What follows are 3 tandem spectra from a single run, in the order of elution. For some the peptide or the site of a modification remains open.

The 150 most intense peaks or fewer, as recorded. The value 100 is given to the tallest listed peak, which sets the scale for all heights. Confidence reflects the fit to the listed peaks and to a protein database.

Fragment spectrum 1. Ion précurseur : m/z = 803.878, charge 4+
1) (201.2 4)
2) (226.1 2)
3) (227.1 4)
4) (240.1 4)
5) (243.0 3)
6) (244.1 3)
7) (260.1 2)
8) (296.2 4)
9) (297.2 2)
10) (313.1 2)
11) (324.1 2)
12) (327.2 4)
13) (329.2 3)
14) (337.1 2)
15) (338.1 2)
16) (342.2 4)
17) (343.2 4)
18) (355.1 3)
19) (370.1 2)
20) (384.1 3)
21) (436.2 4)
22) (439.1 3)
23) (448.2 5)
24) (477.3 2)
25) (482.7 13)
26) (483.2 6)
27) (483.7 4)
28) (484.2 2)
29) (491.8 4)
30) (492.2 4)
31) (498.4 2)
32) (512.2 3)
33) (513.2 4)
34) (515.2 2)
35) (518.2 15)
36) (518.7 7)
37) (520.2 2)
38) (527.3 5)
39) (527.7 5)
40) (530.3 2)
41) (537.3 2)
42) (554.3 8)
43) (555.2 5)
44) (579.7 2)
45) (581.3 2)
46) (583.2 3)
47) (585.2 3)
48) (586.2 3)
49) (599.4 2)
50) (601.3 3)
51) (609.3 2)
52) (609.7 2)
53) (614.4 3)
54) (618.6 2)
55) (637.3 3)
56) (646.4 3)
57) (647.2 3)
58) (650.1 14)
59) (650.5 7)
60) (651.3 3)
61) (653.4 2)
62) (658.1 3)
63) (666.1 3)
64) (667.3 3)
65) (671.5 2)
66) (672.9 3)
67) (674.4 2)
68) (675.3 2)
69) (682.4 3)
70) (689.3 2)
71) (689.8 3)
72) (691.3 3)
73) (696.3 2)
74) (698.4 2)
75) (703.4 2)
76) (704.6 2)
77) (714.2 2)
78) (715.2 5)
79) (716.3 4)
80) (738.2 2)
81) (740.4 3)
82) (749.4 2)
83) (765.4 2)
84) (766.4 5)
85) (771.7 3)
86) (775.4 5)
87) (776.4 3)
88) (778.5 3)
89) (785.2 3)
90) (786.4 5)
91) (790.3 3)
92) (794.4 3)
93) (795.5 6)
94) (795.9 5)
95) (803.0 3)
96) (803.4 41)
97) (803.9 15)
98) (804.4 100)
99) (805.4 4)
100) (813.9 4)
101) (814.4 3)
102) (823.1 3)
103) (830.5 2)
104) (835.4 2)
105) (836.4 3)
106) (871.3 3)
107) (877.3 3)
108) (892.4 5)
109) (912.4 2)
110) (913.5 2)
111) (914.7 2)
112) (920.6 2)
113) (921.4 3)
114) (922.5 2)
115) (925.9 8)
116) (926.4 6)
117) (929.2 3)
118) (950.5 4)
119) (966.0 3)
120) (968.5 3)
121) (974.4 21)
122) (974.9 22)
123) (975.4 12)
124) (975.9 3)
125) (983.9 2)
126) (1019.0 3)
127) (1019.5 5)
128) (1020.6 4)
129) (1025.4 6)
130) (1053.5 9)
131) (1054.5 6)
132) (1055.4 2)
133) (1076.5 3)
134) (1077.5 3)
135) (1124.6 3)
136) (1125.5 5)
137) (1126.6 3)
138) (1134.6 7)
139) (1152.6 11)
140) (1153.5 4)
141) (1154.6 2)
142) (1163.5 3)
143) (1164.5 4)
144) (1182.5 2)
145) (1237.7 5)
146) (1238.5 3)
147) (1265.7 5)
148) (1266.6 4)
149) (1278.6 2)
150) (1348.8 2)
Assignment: unknown

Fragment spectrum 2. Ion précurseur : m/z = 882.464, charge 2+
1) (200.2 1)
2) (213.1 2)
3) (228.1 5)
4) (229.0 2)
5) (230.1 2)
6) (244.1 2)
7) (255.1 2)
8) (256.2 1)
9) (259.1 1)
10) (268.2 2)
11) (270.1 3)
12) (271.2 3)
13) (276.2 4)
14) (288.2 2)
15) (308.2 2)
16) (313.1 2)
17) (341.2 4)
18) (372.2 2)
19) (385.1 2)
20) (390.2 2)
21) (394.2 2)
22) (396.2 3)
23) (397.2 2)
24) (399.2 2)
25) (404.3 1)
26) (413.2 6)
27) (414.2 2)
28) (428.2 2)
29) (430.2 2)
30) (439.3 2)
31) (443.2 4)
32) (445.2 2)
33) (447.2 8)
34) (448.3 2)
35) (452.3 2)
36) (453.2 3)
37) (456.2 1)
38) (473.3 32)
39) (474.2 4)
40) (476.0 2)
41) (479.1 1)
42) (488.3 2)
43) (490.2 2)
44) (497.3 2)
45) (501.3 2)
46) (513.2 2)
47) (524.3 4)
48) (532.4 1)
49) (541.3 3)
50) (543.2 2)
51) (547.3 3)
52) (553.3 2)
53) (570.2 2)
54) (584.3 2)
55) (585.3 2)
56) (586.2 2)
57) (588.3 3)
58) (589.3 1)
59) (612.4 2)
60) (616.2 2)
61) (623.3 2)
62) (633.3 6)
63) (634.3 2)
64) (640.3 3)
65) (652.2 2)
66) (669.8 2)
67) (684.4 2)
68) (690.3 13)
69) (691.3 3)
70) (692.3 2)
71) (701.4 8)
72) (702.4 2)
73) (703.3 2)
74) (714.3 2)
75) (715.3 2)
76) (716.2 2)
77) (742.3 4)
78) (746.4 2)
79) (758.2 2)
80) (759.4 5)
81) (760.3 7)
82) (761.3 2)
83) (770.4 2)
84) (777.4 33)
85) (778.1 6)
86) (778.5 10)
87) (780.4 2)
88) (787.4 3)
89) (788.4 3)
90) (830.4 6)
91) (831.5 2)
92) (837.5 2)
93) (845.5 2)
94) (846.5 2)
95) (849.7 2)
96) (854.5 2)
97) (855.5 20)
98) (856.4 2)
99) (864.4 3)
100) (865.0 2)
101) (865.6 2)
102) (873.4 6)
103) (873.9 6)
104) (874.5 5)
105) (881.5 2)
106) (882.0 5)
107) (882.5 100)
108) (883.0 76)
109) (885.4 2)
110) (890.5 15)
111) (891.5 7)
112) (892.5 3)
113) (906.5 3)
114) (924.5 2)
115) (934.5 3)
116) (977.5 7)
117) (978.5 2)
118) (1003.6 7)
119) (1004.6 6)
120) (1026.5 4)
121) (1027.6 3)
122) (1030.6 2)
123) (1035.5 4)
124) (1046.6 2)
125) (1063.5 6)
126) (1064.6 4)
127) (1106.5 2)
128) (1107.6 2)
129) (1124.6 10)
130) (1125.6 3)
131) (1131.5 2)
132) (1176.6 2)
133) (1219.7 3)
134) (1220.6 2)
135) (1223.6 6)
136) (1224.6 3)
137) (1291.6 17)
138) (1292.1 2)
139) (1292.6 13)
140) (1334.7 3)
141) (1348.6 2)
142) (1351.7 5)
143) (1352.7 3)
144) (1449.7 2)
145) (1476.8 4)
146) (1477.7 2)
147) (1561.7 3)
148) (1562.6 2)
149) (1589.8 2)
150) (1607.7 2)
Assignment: AGQRQVFFELN(deam)GQLR, firm, 99%
Modified residues: deamidation on N11
Calculated monoisotopic mass: 1762.9115 Da
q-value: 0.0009
From protein: Pyruvate carboxylase, mitochondrial (PC, P11498)
Peak annotations:
  270.1 y2-H2O
  271.2 y2-NH3
  288.2 y2
  396.2 b4-NH3
  413.2 b4
  473.3 y4
  474.2 y4 isotope
  513.2 a5
  524.3 b5-NH3
  541.3 b5
  588.3 y5
  589.3 y5 isotope
  623.3 b6-NH3
  640.3 b6
  684.4 y6-NH3
  701.4 y6
  702.4 y6 isotope
  759.4 a7
  770.4 b7-NH3
  787.4 b7
  830.4 y7
  831.5 y7 isotope
  873.4 prec-H2O++
  906.5 a8
  934.5 b8
  977.5 y8
  978.5 y8 isotope
  1063.5 b9
  1064.6 b9 isotope
  1106.5 y9-H2O
  1124.6 y9
  1125.6 y9 isotope
  1176.6 b10
  1223.6 y10
  1224.6 y10 isotope
  1291.6 b11
  1334.7 y11-NH3
  1348.6 b12
  1351.7 y11
  1352.7 y11 isotope
  1476.8 b13
  1477.7 b13 isotope
  1589.8 b14

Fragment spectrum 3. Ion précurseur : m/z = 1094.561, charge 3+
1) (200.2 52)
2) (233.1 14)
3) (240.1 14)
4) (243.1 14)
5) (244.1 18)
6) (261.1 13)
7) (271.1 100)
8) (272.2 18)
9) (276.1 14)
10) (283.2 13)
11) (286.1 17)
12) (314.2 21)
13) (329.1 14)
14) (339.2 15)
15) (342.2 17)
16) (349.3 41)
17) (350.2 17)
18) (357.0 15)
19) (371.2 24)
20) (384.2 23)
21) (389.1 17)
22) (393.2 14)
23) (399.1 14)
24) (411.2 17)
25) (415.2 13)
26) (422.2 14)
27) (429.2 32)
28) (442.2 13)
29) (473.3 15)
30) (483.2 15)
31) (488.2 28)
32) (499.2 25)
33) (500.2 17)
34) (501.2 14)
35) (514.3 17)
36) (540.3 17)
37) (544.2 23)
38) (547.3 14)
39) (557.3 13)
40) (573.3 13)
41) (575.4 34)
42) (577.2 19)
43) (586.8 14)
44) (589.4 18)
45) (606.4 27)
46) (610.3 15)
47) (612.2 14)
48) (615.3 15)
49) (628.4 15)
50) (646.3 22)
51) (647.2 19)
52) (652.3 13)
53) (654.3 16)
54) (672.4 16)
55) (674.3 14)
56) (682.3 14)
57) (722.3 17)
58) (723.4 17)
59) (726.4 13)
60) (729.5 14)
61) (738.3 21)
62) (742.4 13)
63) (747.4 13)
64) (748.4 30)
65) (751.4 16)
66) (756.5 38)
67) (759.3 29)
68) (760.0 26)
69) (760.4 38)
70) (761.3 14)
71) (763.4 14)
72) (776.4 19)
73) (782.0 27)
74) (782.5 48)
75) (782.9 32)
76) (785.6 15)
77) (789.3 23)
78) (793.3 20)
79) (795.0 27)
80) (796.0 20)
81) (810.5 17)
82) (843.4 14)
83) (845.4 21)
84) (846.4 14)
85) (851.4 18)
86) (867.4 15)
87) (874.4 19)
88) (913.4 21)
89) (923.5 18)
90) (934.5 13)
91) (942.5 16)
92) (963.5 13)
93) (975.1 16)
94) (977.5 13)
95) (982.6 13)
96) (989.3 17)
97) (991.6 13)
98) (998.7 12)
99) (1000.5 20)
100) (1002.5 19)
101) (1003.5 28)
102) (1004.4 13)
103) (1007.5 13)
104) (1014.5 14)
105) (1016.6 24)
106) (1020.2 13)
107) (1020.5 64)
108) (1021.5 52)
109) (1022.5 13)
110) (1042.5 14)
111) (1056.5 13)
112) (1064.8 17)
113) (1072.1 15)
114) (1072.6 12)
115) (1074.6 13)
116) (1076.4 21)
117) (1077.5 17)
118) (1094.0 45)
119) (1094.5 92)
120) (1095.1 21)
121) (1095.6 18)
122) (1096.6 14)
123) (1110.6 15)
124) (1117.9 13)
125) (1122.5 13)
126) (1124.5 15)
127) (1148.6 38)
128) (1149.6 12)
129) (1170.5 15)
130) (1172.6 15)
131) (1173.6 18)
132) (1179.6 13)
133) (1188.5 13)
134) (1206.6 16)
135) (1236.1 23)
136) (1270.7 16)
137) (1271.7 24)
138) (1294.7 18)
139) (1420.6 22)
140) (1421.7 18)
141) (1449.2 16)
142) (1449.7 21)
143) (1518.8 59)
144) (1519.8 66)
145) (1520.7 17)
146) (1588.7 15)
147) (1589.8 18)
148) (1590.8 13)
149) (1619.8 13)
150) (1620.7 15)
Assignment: AQALEDLAGFKELFQTPGTDKPTTDEKTTK as its M+1 isotope, firm, 98%
Modified residues: none
Calculated monoisotopic mass: 3279.6511 Da
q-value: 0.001
From protein: Proliferation marker protein Ki-67 (MKI67, P46013)
Peak annotations:
  200.2 b2
  271.1 b3
  349.3 y3
  384.2 b4
  589.4 y5-NH3
  606.4 y5
  610.3 b6-H2O
  628.4 b6
  723.4 b7-H2O
  810.5 y15++
  851.4 b9-H2O
  874.4 y16++
  923.5 y8
  1002.5 y9-H2O
  1003.5 y9-NH3
  1004.4 y9-NH3 isotope
  1016.6 b10
  1020.5 y9
  1021.5 y9 isotope
  1148.6 y10
  1149.6 y10 isotope
  1179.6 b22++
  1206.6 y21++
  1270.7 y23++
  1421.7 y13
  1449.2 y26++
  1518.8 y14
  1519.8 y14 isotope
  1619.8 y15
  1620.7 y15 isotope

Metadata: Derived from Homo sapiens. Sample conditions: strain: HEK293A; material: cells; genotype: co-transfected NTD-RRP1B and CTD-PP1g split TurboID; treatment: biotin labeling; time: 4 h biotin labeling; extract: streptavidin affinity purification, on-bead digestion. Digestion: trypsin. MS instrument: LTQ Orbitrap | fragmentation: HCD. Fragment m/z values are accurate only to about 0.5.